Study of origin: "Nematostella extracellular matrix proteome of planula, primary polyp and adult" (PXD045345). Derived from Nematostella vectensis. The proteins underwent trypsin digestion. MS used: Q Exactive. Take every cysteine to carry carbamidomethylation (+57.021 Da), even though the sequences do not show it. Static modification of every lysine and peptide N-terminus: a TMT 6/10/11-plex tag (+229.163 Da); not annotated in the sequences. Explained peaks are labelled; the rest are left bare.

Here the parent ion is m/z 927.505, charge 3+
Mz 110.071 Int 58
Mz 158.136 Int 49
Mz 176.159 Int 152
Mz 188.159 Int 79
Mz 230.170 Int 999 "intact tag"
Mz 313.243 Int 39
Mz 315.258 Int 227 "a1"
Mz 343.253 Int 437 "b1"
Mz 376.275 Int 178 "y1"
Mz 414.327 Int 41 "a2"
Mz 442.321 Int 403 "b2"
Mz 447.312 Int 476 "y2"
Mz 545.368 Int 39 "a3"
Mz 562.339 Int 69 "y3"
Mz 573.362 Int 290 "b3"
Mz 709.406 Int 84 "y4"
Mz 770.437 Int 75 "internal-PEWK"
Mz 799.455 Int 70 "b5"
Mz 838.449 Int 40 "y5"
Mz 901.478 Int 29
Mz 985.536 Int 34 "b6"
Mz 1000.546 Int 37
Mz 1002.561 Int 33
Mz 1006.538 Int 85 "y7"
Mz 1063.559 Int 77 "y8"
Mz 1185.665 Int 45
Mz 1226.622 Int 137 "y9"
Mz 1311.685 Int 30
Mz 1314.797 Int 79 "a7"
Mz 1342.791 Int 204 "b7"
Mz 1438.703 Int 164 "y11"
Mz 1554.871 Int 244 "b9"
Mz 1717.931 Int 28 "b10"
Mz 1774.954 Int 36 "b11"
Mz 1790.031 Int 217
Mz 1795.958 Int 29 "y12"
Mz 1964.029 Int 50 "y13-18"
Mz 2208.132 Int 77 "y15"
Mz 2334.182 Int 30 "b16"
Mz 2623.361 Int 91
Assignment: IVMPEWKPDYGPAEFDAK (99%)
Modifications: only the fixed ones | Molecular formula: C122[13C]12H201N24[15N]3O34S | Bonds covered: 14 of 17 | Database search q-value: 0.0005 | Protein match: Formimidoyltransferase-cyclodeaminase (NEMVEDRAFT_v1g162049, A7RRV9) | Location: 185-202 | Organism: Nematostella vectensis | Order not shown by the fragments: P4-E5, P8-D9, P12-A13